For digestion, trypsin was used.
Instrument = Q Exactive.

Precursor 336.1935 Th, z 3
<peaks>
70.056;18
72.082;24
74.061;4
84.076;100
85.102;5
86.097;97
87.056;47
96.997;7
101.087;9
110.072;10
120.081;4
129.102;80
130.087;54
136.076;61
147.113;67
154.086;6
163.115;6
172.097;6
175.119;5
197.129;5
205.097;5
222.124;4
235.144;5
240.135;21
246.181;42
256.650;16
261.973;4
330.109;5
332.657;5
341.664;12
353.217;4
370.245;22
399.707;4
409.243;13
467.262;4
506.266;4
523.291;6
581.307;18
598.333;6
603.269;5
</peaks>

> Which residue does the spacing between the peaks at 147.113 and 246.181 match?
The match is valine (V): gap 99.068, residue mass 99.068.

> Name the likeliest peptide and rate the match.
KQLNNYVK - very high, 99%

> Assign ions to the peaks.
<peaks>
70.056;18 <unassigned>
72.082;24 <imm V>
74.061;4 <y1^2+>
84.076;100 <unassigned>
85.102;5 <unassigned>
86.097;97 <imm L/I>
87.056;47 <imm N>
96.997;7 <unassigned>
101.087;9 <unassigned>
110.072;10 <unassigned>
120.081;4 <b2-H2O^2+>
129.102;80 <y1-H2O>
130.087;54 <y1-NH3>
136.076;61 <imm Y>
147.113;67 <y1>
154.086;6 <unassigned>
163.115;6 <unassigned>
172.097;6 <unassigned>
175.119;5 <unassigned>
197.129;5 <unassigned>
205.097;5 <unassigned>
222.124;4 <unassigned>
235.144;5 <unassigned>
240.135;21 <b2-NH3>
246.181;42 <y2>
256.650;16 <unassigned>
261.973;4 <unassigned>
330.109;5 <unassigned>
332.657;5 <unassigned>
341.664;12 <unassigned>
353.217;4 <b3-NH3>
370.245;22 <b3>
399.707;4 <unassigned>
409.243;13 <y3>
467.262;4 <b4-NH3>
506.266;4 <y4-NH3>
523.291;6 <y4>
581.307;18 <b5-NH3>
598.333;6 <b5>
603.269;5 <unassigned>
</peaks>